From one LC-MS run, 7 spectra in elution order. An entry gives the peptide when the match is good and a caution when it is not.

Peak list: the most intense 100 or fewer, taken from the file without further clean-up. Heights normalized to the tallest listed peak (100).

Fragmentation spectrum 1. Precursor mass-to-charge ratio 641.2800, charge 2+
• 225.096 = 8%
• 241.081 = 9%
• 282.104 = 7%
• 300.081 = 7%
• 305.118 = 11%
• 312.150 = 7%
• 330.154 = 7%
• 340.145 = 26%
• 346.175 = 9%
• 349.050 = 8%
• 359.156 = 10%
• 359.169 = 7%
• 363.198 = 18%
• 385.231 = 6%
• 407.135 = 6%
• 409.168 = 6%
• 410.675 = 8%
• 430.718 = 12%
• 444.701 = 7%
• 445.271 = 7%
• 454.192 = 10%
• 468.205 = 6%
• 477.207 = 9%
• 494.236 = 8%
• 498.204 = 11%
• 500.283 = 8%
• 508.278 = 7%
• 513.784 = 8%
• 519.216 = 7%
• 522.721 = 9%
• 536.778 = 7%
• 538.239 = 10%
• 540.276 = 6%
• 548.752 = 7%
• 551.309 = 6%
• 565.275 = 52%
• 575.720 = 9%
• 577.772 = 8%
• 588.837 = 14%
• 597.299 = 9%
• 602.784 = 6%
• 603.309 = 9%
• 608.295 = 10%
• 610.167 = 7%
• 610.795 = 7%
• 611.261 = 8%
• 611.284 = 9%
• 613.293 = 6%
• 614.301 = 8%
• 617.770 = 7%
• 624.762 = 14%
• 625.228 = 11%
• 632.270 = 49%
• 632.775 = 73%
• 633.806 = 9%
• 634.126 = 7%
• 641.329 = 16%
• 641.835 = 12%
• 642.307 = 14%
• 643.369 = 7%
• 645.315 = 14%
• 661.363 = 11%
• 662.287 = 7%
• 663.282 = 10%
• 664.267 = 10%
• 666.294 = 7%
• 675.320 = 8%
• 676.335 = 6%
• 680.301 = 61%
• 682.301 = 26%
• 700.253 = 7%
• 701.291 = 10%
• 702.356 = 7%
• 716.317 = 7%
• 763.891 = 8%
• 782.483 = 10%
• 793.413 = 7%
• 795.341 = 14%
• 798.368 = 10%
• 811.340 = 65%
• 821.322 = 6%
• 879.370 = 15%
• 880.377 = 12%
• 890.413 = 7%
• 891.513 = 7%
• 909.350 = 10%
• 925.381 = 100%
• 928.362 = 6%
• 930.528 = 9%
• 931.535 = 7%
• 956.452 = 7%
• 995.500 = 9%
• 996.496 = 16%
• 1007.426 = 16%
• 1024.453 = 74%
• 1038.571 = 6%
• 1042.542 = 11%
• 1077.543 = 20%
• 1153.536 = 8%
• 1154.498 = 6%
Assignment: QEVNMDAMSTR (prob. 99%)
PTMs: none | Explained intensity: 45% | Observed mass: 1280.545 Da
Labelled peaks: 363.198 = y(3), 494.236 = y(4), 565.275 = y(5), 680.301 = y(6), 811.340 = y(7), 925.381 = y(8), 1024.453 = y(9), 346.175 = y(3)-NH3, 477.207 = y(4)-NH3, 662.287 = y(6)-H2O, 663.282 = y(6)-NH3, 1007.426 = y(9)-NH3, 241.081 = b(2)-NH3, 340.145 = b(3)-NH3, 454.192 = b(4)-NH3, 700.253 = b(6)-NH3, 632.270 = prec-H2O++, 632.775 = prec-NH3++

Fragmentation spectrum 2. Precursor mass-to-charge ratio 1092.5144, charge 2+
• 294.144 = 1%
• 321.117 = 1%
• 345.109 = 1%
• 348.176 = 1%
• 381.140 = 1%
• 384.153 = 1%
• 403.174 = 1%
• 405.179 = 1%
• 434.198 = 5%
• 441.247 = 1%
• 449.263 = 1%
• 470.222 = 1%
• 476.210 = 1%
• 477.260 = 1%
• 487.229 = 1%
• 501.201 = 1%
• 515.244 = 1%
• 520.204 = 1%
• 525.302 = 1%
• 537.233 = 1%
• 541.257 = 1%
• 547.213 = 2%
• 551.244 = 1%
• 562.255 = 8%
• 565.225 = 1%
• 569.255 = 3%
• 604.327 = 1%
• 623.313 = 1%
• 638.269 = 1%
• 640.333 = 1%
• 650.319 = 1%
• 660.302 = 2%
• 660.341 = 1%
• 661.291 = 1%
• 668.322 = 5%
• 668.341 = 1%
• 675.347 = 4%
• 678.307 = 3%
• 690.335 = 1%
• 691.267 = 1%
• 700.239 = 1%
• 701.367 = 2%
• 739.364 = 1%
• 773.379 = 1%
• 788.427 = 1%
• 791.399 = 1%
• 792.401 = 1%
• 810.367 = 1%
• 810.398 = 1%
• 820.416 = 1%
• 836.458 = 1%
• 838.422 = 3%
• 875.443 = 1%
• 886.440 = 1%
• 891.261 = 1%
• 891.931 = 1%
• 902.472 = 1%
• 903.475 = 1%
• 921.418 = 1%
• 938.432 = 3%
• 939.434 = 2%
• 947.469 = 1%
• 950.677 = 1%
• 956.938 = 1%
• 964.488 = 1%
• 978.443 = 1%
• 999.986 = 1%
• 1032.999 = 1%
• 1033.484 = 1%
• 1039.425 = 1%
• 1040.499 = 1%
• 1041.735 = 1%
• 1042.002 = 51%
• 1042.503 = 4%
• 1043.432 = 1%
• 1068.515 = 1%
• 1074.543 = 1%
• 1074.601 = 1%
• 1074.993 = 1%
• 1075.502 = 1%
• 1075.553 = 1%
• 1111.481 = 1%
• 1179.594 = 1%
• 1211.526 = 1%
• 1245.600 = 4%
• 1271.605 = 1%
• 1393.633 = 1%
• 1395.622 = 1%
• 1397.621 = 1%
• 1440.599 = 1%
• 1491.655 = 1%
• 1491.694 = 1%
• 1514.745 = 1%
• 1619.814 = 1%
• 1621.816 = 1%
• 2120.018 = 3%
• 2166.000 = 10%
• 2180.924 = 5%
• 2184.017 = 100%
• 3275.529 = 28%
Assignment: EGQSYLLM[+15.9949]GDTANLIQSGDR (prob. 90%)
PTMs: oxidation on M8 | Explained intensity: 48% | Observed mass: 2183.014 Da
Labelled peaks: 434.198 = y(4), 562.255 = y(5), 675.347 = y(6), 788.427 = y(7), 902.472 = y(8), 1074.543 = y(10), 1393.633 = y(13), 1619.814 = y(15), 810.398 = y(15)++, 891.931 = y(16)++, 565.225 = b(5), 678.307 = b(6), 791.399 = b(7), 938.432 = b(8), 1211.526 = b(11), 384.153 = b(4)-H2O, 547.213 = b(5)-H2O, 660.302 = b(6)-H2O, 661.291 = b(6)-NH3, 773.379 = b(7)-H2O, 921.418 = b(8)-NH3, 978.443 = b(9)-NH3, 1491.694 = b(14)-H2O, 537.233 = a(5), 650.319 = a(6), 2184.017 = prec, 792.401 = b(7) isotope, 903.475 = y(8) isotope, 939.434 = b(8) isotope

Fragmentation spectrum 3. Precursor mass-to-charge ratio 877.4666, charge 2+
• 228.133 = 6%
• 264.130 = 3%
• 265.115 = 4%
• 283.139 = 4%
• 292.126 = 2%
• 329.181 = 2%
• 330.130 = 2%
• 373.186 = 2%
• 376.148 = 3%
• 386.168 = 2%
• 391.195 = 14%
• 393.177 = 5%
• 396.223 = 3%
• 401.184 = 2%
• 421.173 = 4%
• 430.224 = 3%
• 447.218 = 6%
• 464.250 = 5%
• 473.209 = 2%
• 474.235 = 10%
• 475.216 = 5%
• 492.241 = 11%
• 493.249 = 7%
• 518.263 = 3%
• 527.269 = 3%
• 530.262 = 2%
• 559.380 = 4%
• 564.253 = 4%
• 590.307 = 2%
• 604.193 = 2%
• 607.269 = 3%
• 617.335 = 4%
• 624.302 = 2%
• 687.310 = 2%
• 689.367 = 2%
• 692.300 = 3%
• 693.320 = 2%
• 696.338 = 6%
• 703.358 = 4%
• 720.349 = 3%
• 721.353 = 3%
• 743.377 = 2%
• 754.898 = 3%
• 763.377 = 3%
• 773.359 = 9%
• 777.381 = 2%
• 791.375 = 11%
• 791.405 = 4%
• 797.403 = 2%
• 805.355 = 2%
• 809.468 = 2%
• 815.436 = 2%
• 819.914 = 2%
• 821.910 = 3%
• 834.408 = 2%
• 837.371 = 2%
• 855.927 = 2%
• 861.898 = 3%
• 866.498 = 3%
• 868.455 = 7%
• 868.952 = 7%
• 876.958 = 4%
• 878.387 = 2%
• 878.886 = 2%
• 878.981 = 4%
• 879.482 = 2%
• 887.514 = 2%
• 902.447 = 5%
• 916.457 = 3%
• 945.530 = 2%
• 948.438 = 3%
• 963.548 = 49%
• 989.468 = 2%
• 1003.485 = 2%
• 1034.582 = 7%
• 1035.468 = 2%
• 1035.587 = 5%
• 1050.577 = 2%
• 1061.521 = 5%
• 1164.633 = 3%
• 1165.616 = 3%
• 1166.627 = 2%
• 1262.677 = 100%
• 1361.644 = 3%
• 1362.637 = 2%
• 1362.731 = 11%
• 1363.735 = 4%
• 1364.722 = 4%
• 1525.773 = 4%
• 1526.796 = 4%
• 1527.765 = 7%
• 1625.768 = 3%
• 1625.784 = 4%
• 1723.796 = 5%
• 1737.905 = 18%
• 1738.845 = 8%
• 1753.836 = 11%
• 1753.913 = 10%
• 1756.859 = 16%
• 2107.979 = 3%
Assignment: VQYTPMAPGSYLVSIK (prob. 99%)
PTMs: none | Explained intensity: 56% | Observed mass: 1752.919 Da
Labelled peaks: 559.380 = y(5), 809.468 = y(7), 866.498 = y(8), 963.548 = y(9), 1034.582 = y(10), 1165.616 = y(11), 1262.677 = y(12), 1526.796 = y(14), 228.133 = b(2), 391.195 = b(3), 492.241 = b(4), 720.349 = b(6), 791.375 = b(7), 945.530 = y(9)-H2O, 754.898 = y(14)-H2O++, 373.186 = b(3)-H2O, 474.235 = b(4)-H2O, 475.216 = b(4)-NH3, 773.359 = b(7)-H2O, 464.250 = a(4), 763.377 = a(7), 868.455 = prec-H2O++, 1753.913 = prec, 265.115 = int YT, 292.126 = int QY, 393.177 = int QYT, 401.184 = int TPMA, 518.263 = int PGSYL, 493.249 = b(4) isotope, 721.353 = b(6) isotope, 868.952 = prec-H2O++ isotope, 1035.587 = y(10) isotope, 1166.627 = y(11) isotope

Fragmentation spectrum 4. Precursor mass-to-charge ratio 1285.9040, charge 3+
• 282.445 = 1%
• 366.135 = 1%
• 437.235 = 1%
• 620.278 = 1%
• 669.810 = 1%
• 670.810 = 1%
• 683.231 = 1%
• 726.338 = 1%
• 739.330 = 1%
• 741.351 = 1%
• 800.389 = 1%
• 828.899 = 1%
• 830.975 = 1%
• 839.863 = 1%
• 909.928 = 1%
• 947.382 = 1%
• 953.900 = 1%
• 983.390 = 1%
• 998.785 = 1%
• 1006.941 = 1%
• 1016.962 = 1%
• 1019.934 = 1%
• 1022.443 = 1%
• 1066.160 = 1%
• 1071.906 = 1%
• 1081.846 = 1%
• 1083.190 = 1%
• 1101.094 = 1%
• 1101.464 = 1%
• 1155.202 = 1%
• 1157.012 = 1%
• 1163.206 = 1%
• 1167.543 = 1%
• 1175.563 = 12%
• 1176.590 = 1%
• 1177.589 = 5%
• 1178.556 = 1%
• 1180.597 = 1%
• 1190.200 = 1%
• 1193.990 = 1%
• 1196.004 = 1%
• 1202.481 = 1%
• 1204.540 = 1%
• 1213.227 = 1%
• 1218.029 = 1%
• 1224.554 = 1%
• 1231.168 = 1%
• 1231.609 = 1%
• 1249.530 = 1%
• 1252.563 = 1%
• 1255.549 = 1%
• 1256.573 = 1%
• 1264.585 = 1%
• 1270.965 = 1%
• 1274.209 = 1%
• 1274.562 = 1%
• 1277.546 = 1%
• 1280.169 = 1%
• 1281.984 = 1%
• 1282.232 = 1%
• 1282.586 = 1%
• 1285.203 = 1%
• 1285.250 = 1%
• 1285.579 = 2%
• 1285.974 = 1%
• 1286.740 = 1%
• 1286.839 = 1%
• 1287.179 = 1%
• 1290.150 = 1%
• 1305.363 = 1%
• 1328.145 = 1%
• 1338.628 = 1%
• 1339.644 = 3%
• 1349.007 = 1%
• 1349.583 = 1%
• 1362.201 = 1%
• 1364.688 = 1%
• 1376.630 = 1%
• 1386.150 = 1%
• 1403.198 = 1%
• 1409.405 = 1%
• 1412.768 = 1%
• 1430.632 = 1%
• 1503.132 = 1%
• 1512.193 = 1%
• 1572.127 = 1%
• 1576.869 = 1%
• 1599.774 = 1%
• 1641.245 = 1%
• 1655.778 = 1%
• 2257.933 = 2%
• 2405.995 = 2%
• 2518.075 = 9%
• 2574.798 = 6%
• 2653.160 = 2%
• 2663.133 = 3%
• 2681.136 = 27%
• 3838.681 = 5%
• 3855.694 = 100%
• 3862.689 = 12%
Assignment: VALEHSQAC[+57.0215]STYSQDTDGSYGFLYPPELAMSSESK (prob. 60%)
Observed mass: 3854.690 Da
Labelled peaks: 739.330 = y(7), 1175.563 = y(11), 1338.628 = y(12), 669.810 = y(12)++, 1655.778 = y(15), 909.928 = y(16)++, 1430.632 = y(26)++, 2257.933 = b(21), 2518.075 = b(23), 2681.136 = b(24), 1193.990 = b(22)-H2O++, 2663.133 = b(24)-H2O, 2653.160 = a(24), 3855.694 = prec

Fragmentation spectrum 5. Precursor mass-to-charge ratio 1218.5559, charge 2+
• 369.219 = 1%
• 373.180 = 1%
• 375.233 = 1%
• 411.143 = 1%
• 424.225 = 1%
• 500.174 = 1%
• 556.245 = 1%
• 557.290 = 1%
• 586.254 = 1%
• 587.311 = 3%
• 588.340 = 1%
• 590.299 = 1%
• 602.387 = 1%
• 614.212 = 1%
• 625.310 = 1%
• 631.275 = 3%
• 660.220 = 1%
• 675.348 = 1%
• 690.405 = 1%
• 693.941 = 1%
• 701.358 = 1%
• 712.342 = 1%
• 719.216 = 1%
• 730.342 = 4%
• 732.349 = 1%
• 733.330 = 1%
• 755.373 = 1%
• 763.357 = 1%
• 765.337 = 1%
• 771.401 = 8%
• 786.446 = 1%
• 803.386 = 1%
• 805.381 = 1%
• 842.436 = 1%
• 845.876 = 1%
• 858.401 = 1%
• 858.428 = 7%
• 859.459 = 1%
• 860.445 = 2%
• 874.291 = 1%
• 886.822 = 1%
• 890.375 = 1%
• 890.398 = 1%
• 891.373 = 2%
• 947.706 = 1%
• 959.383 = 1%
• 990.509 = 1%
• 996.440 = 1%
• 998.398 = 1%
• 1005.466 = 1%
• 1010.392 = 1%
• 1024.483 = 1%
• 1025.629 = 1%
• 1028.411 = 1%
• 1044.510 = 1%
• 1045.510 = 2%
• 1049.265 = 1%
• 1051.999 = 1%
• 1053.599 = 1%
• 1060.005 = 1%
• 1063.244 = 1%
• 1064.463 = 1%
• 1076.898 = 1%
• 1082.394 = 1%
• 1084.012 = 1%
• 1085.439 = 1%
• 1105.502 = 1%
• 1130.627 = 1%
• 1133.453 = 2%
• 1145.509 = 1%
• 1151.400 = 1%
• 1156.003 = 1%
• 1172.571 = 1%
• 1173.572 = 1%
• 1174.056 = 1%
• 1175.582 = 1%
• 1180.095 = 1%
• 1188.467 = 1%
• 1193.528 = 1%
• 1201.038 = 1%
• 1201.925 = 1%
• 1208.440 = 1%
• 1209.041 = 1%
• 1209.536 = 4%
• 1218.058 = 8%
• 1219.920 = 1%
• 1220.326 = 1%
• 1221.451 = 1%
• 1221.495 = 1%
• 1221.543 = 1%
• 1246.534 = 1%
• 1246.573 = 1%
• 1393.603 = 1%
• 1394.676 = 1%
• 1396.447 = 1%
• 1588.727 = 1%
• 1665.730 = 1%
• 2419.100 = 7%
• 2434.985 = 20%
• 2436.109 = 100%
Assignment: EGMAEIVC[+57.0215]SSSLQWSPSPDSIR (prob. 90%)
PTMs: carbamidomethylation on C8 | Explained intensity: 59% | Observed mass: 2435.097 Da
Labelled peaks: 375.233 = y(3), 587.311 = y(5), 771.401 = y(7), 858.428 = y(8), 1044.510 = y(9), 1172.571 = y(10), 1024.483 = y(18)++, 1060.005 = y(19)++, 631.275 = b(6), 730.342 = b(7), 890.375 = b(8), 1665.730 = b(15), 500.174 = b(5)-H2O, 1133.453 = b(11)-H2O, 1246.534 = b(12)-H2O, 2436.109 = prec, 1173.572 = y(10) isotope

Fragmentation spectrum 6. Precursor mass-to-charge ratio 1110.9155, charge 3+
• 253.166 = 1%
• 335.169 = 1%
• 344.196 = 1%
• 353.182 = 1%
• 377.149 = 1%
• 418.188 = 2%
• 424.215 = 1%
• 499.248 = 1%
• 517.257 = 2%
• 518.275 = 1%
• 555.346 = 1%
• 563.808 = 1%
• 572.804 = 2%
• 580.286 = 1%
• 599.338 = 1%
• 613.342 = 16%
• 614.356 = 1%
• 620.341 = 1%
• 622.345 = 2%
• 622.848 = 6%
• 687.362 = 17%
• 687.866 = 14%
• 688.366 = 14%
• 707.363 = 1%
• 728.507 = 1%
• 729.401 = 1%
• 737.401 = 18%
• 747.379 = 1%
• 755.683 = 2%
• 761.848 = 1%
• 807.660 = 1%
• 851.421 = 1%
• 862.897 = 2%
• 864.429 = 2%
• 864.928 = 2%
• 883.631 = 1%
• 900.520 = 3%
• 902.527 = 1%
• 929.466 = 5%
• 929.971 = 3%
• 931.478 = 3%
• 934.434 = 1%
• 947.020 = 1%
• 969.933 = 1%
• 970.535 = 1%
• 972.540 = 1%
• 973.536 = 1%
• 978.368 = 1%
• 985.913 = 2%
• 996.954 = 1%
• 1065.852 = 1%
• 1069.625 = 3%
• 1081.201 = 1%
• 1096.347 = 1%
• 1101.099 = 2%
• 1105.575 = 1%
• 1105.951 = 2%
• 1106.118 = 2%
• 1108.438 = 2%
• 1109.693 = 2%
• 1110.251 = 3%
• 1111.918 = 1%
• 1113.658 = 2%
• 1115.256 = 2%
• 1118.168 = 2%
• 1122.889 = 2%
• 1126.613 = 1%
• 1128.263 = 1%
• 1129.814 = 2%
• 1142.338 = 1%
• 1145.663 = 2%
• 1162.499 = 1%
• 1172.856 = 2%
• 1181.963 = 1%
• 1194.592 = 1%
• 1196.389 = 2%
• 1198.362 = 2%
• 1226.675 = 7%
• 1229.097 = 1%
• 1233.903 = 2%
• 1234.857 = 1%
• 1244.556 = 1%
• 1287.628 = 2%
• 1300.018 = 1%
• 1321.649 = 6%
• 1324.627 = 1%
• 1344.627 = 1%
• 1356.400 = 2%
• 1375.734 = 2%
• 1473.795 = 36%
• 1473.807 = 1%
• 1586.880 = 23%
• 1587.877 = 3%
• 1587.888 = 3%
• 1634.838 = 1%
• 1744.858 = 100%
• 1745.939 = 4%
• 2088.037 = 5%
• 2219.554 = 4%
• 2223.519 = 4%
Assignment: TSGATVAVTAIATVMVLPPGTAPVQLSSMTMEAK (prob. 90%)
PTMs: none | Explained intensity: 57% | Observed mass: 3329.725 Da
Labelled peaks: 499.248 = y(9)++, 1321.649 = y(12), 747.379 = y(14)++, 1744.858 = y(17), 929.466 = y(18)++, 2088.037 = y(20), 418.188 = b(5), 517.257 = b(6), 687.362 = b(8), 972.540 = b(11), 1473.795 = b(16), 1586.880 = b(17), 864.429 = y(17)-NH3++, 1126.613 = b(13)-H2O, 353.182 = int PPGT, 424.215 = int PPGTA, 688.366 = b(8) isotope, 864.928 = y(17)-NH3++ isotope, 929.971 = y(18)++ isotope, 973.536 = b(11) isotope, 1587.877 = b(17) isotope, 1587.888 = b(17) isotope

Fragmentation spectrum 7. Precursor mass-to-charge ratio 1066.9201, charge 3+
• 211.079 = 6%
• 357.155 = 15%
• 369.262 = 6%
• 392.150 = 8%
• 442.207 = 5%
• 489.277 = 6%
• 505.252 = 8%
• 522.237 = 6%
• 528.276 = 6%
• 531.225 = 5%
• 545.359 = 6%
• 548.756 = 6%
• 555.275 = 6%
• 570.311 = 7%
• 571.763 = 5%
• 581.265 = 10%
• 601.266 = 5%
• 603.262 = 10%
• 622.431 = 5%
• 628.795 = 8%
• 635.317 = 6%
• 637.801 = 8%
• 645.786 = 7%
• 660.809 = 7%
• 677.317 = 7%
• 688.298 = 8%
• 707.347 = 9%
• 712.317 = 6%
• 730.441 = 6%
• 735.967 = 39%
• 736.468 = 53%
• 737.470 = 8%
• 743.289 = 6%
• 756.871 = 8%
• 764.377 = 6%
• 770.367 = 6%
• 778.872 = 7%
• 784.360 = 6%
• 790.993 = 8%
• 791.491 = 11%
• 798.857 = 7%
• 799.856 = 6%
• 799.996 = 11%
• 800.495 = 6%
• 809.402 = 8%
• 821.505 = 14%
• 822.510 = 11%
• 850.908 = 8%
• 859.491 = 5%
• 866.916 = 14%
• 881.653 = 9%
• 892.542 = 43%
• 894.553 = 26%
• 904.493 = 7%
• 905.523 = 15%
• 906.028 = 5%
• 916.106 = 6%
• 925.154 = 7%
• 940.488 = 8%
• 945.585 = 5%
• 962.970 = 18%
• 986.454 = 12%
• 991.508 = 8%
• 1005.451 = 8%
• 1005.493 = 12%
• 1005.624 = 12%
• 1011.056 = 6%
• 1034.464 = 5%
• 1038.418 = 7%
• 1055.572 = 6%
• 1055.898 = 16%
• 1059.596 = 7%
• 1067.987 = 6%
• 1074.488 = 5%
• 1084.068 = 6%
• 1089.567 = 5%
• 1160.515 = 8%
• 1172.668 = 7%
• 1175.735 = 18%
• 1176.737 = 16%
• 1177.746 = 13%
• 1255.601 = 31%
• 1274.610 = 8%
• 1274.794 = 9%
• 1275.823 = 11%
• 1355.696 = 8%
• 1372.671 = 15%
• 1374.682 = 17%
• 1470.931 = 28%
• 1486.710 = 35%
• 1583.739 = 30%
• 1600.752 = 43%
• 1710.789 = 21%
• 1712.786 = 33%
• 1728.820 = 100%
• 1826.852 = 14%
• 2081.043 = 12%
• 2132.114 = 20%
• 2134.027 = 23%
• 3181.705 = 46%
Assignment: TYLHNDIESSLVNNQPVVGLLALYTLALK (prob. 90%)
PTMs: none | Explained intensity: 51% | Observed mass: 3197.738 Da
Labelled peaks: 545.359 = y(5), 821.505 = y(7), 892.542 = y(8), 1005.624 = y(9), 1175.735 = y(11), 1274.794 = y(12), 1470.931 = y(14), 735.967 = y(14)++, 799.996 = y(15)++, 986.454 = b(8), 1160.515 = b(10), 1372.671 = b(12), 1486.710 = b(13), 1600.752 = b(14), 1728.820 = b(15), 962.970 = b(17)++, 2081.043 = b(19), 790.993 = y(15)-H2O++, 791.491 = y(15)-NH3++, 905.523 = y(17)-NH3++, 571.763 = b(10)-H2O++, 1255.601 = b(11)-H2O, 628.795 = b(11)-NH3++, 1583.739 = b(14)-NH3, 1710.789 = b(15)-H2O, 736.468 = y(14)++ isotope, 800.495 = y(15)++ isotope, 822.510 = y(7) isotope, 906.028 = y(17)-NH3++ isotope, 1176.737 = y(11) isotope, 1177.746 = y(11) 2nd isotope

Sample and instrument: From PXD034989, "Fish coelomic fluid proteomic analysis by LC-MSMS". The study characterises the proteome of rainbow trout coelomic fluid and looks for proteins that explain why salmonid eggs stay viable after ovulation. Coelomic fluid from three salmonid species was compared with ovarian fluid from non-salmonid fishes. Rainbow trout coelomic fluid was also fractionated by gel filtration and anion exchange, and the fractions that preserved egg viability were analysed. The protease here was trypsin. Mass spectrometer used: timsTOF Pro.